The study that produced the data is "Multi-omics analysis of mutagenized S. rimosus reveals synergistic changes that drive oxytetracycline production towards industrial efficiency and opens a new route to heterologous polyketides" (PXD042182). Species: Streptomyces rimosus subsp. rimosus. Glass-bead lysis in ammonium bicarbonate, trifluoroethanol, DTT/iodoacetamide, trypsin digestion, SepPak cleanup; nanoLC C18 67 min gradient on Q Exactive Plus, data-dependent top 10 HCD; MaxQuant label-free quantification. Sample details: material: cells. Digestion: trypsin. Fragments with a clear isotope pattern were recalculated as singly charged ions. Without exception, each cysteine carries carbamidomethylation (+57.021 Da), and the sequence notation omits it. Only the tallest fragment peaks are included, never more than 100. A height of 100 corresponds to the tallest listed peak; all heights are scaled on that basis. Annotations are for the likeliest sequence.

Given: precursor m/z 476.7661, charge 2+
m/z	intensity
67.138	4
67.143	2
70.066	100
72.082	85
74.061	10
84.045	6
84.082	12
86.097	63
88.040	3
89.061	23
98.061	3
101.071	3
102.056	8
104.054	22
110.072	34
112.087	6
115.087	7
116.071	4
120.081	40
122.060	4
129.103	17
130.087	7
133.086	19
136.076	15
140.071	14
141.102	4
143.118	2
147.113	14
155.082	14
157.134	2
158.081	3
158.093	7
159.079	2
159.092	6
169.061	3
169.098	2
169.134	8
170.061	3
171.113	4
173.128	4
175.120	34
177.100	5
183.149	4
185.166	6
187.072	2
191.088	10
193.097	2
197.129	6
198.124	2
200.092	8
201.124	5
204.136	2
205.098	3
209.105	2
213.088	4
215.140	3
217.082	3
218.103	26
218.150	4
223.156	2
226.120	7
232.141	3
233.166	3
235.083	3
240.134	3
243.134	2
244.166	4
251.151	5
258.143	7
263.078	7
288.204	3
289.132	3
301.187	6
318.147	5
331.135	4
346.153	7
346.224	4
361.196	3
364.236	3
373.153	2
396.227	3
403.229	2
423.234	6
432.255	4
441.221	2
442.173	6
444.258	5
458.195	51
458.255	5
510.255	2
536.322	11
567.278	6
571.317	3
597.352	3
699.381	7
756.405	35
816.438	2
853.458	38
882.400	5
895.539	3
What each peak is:
175.120	y1 +R
423.234	y3 +TF
536.322	y4 +L
699.381	y5 +Y
756.405	y6 +G
853.458	y7 +P
197.129	b2 +VP
158.093	y1-NH3
169.134	a2
155.082	internal PG
215.140	internal LT
318.147	internal PGY
70.066	imm. P
72.082	imm. V
74.061	imm. T
86.097	imm. L/I
112.087	imm. R-NH3
120.081	imm. F
136.076	imm. Y
Suggested sequence: VPGYLTFR
Posterior probability: 99%
Alternative assignments: none
Elemental formula: C46H69N11O11
Mass error: -0.2 ppm
Bonds covered: 6 of 7
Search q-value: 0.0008
Taxon: Streptomyces rimosus
Stretches of unproven order: T6-F7